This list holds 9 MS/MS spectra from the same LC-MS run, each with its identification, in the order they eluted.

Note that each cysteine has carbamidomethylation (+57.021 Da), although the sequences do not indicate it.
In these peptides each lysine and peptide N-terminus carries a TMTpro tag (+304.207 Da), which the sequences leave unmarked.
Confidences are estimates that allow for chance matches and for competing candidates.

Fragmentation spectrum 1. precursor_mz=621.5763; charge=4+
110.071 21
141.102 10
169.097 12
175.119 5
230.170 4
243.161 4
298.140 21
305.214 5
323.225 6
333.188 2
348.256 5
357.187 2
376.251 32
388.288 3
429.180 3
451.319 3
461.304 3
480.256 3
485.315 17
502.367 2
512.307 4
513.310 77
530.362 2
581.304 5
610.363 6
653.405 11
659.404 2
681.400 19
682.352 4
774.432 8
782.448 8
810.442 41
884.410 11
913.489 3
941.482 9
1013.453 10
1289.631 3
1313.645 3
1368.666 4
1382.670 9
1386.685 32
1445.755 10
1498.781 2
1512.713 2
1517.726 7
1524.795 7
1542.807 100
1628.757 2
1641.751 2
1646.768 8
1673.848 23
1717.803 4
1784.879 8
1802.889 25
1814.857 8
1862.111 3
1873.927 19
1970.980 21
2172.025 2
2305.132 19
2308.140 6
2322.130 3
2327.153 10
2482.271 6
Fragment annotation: 175.119 y1; 333.188 y3; 480.256 y4; 581.304 y5; 682.352 y6; 884.410 y8; 1013.453 y9; 1445.755 y10; 1542.807 y11; 1673.848 y12; 1802.889 y13; 1873.927 y14; 1970.980 y15; 376.251 b1; 513.310 b2; 610.363 b3; 681.400 b4; 810.442 b5; 941.482 b6; 1524.795 y11-H2O; 348.256 a1; 485.315 a2; 653.405 a4; 782.448 a5; 913.489 a6; 141.102 internal PA-CO; 169.097 internal PA; 298.140 internal PAE; 429.180 internal PAEM; 502.367 internal PK-CO; 530.362 internal PK; 659.404 internal PKE; 774.432 internal PKED; 110.071 H immonium; 305.214 tag ion
Putative IDs:
#1 AHPAEMPKEDSTTFASR - confident, 99%
Mods: only the fixed ones | Chemical formula: C95[13C]14H173N25[15N]4O34S | Theoretical neutral mass: 2482.2772 Da | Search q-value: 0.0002 | Precursor neutral mass: 2482.276 Da

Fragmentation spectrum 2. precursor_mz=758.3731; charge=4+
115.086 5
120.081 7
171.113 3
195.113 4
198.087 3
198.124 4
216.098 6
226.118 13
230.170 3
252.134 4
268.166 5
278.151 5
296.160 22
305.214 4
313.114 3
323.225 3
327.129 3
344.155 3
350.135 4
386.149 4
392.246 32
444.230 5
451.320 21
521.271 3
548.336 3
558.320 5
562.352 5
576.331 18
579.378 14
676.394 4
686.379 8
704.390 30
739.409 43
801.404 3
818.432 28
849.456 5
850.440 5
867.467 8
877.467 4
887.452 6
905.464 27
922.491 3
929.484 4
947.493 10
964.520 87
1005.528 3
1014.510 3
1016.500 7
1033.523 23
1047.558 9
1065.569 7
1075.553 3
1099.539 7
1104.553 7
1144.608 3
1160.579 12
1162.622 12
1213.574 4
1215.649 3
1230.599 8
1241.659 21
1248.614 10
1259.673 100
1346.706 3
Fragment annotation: 451.320 y1; 579.378 y2; 739.409 y3; 867.467 y4; 964.520 y5; 1065.569 y6; 1162.622 y7; 1259.673 y8; 1346.706 y9; 392.246 b1; 576.331 b3; 704.390 b4; 818.432 b5; 905.464 b6; 1033.523 b7; 1248.614 b9; 562.352 y2-NH3; 849.456 y4-H2O; 850.440 y4-NH3; 947.493 y5-NH3; 1047.558 y6-H2O; 1144.608 y7-H2O; 1241.659 y8-H2O; 558.320 b3-H2O; 686.379 b4-H2O; 801.404 b5-NH3; 887.452 b6-H2O; 1016.500 b7-NH3; 1230.599 b9-H2O; 548.336 a3; 676.394 a4; 877.467 a6; 1005.528 a7; 195.113 internal PP; 198.087 internal SQ-H2O; 198.124 internal PQ-CO; 216.098 internal SQ; 226.118 internal PQ; 278.151 internal PPT-H2O; 296.160 internal PPT; 344.155 internal SQQ; 350.135 internal SFD; 386.149 internal PQC; 521.271 internal PPTPQ; 120.081 F immonium; 305.214 tag ion
Putative IDs:
#1 SPSQNSQQSFDSSSPPTPQCQK - confident, 99%
Mods: only the fixed ones | Chemical formula: C114[13C]14H202N32[15N]4O46S | Theoretical neutral mass: 3029.4646 Da | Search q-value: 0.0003 | Precursor neutral mass: 3029.463 Da

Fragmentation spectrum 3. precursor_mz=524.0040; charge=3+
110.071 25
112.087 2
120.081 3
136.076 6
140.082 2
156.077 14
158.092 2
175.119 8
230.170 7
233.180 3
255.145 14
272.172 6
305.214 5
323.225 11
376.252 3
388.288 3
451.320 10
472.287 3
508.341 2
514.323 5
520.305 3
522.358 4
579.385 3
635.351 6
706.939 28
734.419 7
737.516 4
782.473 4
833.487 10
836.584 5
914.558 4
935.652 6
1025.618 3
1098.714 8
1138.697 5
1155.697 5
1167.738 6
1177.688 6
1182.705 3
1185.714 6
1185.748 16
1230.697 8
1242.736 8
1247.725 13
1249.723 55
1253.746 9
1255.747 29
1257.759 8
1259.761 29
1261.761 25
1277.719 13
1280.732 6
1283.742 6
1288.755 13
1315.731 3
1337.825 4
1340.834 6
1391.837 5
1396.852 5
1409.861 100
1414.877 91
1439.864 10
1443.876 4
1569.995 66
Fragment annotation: 175.119 y1; 272.172 y2; 472.287 y4; 635.351 y5; 734.419 y6; 833.487 y7; 737.516 b1; 836.584 b2; 935.652 b3; 1098.714 b4; 1185.748 b5; 158.092 y1-NH3; 255.145 y2-NH3; 1167.738 b5-H2O; 1569.995 parent; 112.087 R-NH3 immonium; 136.076 Y immonium; 305.214 tag ion
Putative IDs:
#1 KVVYSLPR - probable, 90%
Mods: only the fixed ones | Chemical formula: C61[13C]14H126N14[15N]4O17 | Theoretical neutral mass: 1568.9899 Da | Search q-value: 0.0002 | Precursor neutral mass: 1568.990 Da

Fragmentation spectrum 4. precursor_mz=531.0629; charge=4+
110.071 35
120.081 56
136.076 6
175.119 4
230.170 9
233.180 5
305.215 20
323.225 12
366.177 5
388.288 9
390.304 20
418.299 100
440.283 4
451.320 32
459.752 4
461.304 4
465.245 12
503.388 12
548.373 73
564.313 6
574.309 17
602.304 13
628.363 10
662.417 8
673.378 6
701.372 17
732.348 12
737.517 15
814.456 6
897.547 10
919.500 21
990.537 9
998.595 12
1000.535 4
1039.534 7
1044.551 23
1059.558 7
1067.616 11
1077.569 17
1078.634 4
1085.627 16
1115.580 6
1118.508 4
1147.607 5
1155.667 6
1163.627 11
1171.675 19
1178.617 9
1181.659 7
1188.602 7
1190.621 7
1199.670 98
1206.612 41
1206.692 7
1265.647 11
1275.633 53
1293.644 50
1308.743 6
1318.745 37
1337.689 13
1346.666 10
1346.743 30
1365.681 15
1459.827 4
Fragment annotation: 451.320 y1; 548.373 y2; 662.417 y3; 737.517 b1; 897.547 b2; 998.595 b3; 1085.627 b4; 1199.670 b5; 1346.743 b6; 1459.827 b7; 1067.616 b4-H2O; 1181.659 b5-H2O; 1171.675 a5; 1318.745 a6; 120.081 F immonium; 305.215 tag ion
Putative IDs:
#1 KCTSNFLNPK - confident, 99%
Mods: only the fixed ones | Chemical formula: C76[13C]21H160N18[15N]6O25S | Theoretical neutral mass: 2120.2234 Da | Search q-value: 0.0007 | Precursor neutral mass: 2120.222 Da

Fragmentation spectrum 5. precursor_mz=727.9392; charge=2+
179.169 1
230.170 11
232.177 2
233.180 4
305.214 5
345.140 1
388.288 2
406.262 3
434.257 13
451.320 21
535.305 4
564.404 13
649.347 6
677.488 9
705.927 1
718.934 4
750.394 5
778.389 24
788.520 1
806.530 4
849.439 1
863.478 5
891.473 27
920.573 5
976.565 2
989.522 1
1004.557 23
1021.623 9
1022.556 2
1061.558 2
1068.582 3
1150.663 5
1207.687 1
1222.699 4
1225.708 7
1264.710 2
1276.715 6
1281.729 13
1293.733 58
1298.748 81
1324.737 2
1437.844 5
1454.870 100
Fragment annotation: 451.320 y1; 564.404 y2; 677.488 y3; 806.530 y4; 920.573 y5; 1021.623 y6; 434.257 b1; 535.305 b2; 649.347 b3; 778.389 b4; 891.473 b5; 1004.557 b6; 788.520 y4-H2O; 406.262 a1; 750.394 a4; 863.478 a5; 976.565 a6; 718.934 parent-H2O^2+; 1454.870 parent; 345.140 internal TNE; 305.214 tag ion
Putative IDs:
#1 ETNELLK - confident, 99%
Mods: only the fixed ones | Chemical formula: C52[13C]14H113N11[15N]4O20 | Theoretical neutral mass: 1453.8637 Da | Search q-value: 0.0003 | Precursor neutral mass: 1453.864 Da

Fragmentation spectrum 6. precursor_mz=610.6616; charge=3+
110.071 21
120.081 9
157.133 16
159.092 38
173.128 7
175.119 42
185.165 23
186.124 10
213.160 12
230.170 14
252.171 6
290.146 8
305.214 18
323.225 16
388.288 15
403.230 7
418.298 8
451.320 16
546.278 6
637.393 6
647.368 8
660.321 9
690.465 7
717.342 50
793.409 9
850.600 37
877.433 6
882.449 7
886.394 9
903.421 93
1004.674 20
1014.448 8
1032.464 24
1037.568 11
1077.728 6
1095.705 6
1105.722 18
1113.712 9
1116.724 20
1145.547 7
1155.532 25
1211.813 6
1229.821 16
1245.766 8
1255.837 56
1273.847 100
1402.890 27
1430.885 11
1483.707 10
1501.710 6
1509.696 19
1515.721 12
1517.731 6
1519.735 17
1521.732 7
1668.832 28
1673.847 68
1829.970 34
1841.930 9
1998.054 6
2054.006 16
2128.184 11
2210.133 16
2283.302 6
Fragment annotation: 175.119 y1; 290.146 y2; 1037.568 y5; 793.409 b4; 1829.970 parent; 159.092 W immonium; 305.214 tag ion
Putative IDs:
#1 EMIDKWEDR - probable, 90%
Mods: only the fixed ones | Chemical formula: C68[13C]14H130N16[15N]4O24S | Theoretical neutral mass: 1828.9639 Da | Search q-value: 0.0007 | Precursor neutral mass: 1828.963 Da

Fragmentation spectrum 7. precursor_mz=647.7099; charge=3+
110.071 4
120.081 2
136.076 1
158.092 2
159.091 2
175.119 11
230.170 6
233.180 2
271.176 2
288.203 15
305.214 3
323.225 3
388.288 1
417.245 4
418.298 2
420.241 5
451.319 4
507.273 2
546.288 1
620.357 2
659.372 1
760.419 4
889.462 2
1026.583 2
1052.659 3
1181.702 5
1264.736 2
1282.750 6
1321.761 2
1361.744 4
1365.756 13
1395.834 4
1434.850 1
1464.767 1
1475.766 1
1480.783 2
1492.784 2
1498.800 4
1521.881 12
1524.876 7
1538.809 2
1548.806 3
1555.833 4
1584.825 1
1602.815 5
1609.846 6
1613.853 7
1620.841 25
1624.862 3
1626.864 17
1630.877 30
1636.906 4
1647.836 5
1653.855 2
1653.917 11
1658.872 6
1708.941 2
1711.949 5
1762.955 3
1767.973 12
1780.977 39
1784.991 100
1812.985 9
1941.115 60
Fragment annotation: 175.119 y1; 288.203 y2; 417.245 y3; 546.288 y4; 659.372 y5; 760.419 y6; 889.462 y7; 1321.761 y8; 1434.850 y9; 1521.881 y10; 420.241 b1; 507.273 b2; 620.357 b3; 1052.659 b4; 1181.702 b5; 1282.750 b6; 1395.834 b7; 1524.876 b8; 1653.917 b9; 158.092 y1-NH3; 271.176 y2-NH3; 1264.736 b6-H2O; 1941.115 parent; 305.214 tag ion
Putative IDs:
#1 DSLKETIEELR - confident, 99%
Mods: only the fixed ones | Chemical formula: C72[13C]14H147N17[15N]4O28 | Theoretical neutral mass: 1940.1076 Da | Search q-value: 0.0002 | Precursor neutral mass: 1940.108 Da

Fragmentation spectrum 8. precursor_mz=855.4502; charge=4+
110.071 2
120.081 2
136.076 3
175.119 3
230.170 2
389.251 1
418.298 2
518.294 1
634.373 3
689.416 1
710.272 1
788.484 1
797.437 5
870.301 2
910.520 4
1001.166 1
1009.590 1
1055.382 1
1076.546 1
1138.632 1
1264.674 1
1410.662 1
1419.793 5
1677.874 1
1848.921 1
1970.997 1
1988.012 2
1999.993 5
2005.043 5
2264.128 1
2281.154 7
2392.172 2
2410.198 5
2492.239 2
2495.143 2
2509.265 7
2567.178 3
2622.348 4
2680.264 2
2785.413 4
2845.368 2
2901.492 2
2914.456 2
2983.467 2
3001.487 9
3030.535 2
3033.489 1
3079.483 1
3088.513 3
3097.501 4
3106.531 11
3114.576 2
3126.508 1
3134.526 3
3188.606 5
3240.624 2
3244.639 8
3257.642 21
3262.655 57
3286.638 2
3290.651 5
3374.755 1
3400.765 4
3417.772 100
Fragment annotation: 175.119 y1; 389.251 y3; 518.294 y4; 1419.793 y9; 1677.874 y11; 2005.043 y14; 2281.154 y16; 2410.198 y17; 2509.265 y18; 2622.348 y19; 2785.413 y20; 2914.456 y21; 3001.487 y22; 1001.166 y22^3+; 418.298 b1; 634.373 b3; 797.437 b4; 910.520 b5; 1009.590 b6; 1138.632 b7; 1999.993 b14; 2901.492 b19; 3030.535 b20; 1988.012 y14-NH3; 2264.128 y16-NH3; 2392.172 y17-H2O; 2492.239 y18-NH3; 2983.467 y22-H2O; 120.081 F immonium; 136.076 Y immonium
Putative IDs:
#1 ISEYIVEFEGNREEPGKWEELTR - confident, 99%
Mods: only the fixed ones | Chemical formula: C141[13C]14H238N34[15N]4O48 | Theoretical neutral mass: 3417.7702 Da | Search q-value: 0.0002 | Precursor neutral mass: 3417.772 Da

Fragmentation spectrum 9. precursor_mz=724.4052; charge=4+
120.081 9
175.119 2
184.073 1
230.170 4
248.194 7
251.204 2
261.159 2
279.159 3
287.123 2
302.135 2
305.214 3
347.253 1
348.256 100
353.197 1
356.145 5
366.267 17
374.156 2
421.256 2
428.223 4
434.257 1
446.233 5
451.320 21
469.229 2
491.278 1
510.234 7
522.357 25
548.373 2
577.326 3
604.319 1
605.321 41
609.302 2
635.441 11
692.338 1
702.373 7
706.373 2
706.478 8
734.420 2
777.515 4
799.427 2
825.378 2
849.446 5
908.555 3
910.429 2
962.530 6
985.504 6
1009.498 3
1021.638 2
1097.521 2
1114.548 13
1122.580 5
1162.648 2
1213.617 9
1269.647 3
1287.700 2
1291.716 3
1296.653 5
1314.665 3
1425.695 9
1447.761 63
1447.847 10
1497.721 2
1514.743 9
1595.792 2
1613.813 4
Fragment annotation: 451.320 y1; 522.357 y2; 635.441 y3; 706.478 y4; 777.515 y5; 908.555 y6; 1021.638 y7; 434.257 b1; 491.278 b2; 605.321 b3; 702.373 b4; 799.427 b5; 985.504 b6; 1114.548 b7; 1213.617 b8; 1314.665 b9; 1514.743 b11; 1613.813 b12; 1097.521 b7-NH3; 1296.653 b9-H2O; 1425.695 b10-H2O; 1497.721 b11-NH3; 1595.792 b12-H2O; 577.326 a3; 261.159 internal LF; 302.135 internal TEA; 510.234 internal PPWE; 609.302 internal PPWEV; 120.081 F immonium; 305.214 tag ion
Putative IDs:
#1 EGNPPWEVTEAVLFIMAAIAK - confident, 99%
Mods: only the fixed ones | Chemical formula: C122[13C]14H214N26[15N]4O36S | Theoretical neutral mass: 2893.5909 Da | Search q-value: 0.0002 | Precursor neutral mass: 2893.592 Da

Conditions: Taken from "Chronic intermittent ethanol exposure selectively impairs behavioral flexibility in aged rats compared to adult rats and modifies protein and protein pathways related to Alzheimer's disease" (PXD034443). Organism: Rattus norvegicus. The sample: material: hippocampus; time: young adult (8 weeks old at start); tmt mix: ethanol gavage and water gavage rats; fraction: 21. Digest: trypsin. MS instrument: Q Exactive HF.